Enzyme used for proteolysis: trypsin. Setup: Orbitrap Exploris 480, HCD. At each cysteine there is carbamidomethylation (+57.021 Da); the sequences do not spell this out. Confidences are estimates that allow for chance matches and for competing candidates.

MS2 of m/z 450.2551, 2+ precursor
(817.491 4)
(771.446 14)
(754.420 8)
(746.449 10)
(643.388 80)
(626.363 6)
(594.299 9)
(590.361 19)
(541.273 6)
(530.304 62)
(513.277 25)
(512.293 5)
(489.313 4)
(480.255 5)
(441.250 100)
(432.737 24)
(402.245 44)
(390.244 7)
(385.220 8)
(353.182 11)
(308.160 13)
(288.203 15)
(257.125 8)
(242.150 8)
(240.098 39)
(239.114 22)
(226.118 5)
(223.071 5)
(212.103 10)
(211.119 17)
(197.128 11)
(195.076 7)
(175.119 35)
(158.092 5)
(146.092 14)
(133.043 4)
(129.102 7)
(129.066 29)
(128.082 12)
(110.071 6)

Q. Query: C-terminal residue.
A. Arginine, i.e. R.

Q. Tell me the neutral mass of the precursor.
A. The neutral mass is 898.496 Da, from (m/z − 1.00728) × 2.

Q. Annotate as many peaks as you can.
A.
* 158.09 = y1-17
* 175.12 = y1
* 239.11 = b2-18
* 240.10 = b2-17
* 242.15 = internal QL
* 257.13 = b2
* 288.20 = y2
* 353.18 = b3-17
* 385.22 = y3-17
* 402.25 = y3
* 441.25 = parent-18(2+)
* 480.26 = b4-18
* 512.29 = y4-18
* 513.28 = y4-17
* 530.30 = y4
* 594.30 = b5-18
* 626.36 = y5-17
* 643.39 = y5
* 754.42 = y6-17
* 771.45 = y6

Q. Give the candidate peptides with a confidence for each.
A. QQLQNLR
How sure: 99%

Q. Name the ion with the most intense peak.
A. The peak at m/z 441.250 is assigned to parent-18(2+), which represents the whole peptide after loss of water.

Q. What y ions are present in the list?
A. y1, y2, y3, y4, y5 and y6.

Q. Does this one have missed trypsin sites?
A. No, none.